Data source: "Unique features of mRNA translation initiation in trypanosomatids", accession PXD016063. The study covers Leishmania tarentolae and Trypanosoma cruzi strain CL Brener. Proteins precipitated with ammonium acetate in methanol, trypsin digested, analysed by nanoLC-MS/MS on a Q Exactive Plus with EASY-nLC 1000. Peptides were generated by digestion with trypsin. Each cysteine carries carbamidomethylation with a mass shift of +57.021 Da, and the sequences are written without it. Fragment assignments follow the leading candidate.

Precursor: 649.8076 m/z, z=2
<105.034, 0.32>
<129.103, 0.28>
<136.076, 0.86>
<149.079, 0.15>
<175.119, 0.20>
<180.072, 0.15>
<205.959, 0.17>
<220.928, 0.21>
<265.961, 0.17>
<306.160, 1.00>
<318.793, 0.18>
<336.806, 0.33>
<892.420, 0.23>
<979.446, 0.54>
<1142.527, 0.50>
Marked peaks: y(1) (175.12), y(2) (306.16), y(7) (892.42), y(8) (979.45), y(9) (1142.53), a(2) (129.10), imm(Y) (136.08)
Proposed peptide: GVYSDEKVDMR
Posterior probability: 99%
Modifications: none | Calculated monoisotopic mass: 1297.5973 Da | Precursor error: +2.6 ppm | Intensity explained: 68% | Bonds covered: 5 of 10 | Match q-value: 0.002 | Residues whose order the peaks leave open: G1-V2, D5-D9